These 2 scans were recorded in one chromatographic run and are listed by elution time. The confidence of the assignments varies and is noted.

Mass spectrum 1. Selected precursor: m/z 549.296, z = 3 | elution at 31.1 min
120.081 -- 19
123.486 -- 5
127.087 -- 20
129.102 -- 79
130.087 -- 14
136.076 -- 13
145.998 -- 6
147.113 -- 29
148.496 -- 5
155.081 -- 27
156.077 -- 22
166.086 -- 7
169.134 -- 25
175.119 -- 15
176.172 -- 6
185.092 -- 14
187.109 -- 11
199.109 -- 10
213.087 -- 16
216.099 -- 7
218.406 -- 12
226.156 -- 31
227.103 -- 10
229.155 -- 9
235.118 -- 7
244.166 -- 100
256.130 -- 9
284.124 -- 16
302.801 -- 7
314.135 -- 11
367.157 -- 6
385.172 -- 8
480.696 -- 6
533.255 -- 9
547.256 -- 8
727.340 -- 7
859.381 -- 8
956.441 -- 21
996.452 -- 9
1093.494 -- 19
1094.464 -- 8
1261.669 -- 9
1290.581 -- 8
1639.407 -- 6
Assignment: no reliable match

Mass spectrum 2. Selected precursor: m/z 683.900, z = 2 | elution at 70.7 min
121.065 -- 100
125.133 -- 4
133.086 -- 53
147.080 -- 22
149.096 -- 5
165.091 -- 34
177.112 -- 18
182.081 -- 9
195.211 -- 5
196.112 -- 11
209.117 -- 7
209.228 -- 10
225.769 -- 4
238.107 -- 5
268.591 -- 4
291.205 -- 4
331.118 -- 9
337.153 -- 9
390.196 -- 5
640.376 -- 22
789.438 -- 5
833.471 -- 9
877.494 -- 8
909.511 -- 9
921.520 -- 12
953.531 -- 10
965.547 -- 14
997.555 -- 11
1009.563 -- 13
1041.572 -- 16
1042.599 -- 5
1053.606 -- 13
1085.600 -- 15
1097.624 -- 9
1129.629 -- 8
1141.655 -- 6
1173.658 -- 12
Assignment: not identified

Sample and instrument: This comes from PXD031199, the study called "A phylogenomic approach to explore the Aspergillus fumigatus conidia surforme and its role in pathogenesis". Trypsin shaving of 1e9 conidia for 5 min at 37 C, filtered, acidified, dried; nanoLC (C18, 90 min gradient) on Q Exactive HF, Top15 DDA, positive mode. Experimental condition: material: conidial surface peptides (trypsin shaving); medium: potato dextrose agar. Digested with trypsin. The instrument used was Q Exactive HF.